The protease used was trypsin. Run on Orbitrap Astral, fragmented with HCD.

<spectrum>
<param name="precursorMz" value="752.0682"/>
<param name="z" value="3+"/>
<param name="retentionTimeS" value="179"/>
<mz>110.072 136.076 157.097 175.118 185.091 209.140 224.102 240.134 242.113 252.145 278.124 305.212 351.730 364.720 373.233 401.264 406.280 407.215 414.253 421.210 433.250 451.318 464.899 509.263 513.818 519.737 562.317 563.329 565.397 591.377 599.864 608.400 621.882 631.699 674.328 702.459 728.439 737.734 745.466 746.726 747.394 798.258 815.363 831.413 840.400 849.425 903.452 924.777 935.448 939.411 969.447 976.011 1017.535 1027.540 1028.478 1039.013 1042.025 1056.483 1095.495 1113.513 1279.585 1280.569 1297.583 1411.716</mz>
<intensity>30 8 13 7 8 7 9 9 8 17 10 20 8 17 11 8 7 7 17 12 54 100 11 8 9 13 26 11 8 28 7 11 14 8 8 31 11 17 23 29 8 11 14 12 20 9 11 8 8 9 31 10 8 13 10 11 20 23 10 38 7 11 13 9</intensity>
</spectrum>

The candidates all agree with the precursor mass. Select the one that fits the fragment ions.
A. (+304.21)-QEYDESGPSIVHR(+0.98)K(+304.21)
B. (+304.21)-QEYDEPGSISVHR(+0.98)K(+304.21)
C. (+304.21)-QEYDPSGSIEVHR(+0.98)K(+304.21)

A - (+304.21)-QEYDESGPSIVHR(+0.98)K(+304.21). b and y ions with a match: 11 for A, 7 for B and 6 for C.

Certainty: 90%
Peak labels: y1 = 451.32, b7 = 1113.51, b5 = 969.45, immonium H = 110.07, y2-NH3 = 591.38, b2 = 562.32, y3 = 745.47, b6 = 1056.48, intact tag = 305.21, b4 = 840.40, y3-NH3++ = 364.72, y4-NH3++ = 414.25, b9 = 1297.58, int(PS-CO) = 157.10, y3-NH3 = 728.44, y2 = 608.40, b9-NH3 = 1280.57, y3++ = 373.23, b7-H2O = 1095.50, a6 = 1028.48, int(SGP-H2O) = 224.10, y6-H2O++ = 513.82, int(PS) = 185.09, int(SGP) = 242.11, immonium Y = 136.08, y8++ = 599.86, b9-H2O = 1279.59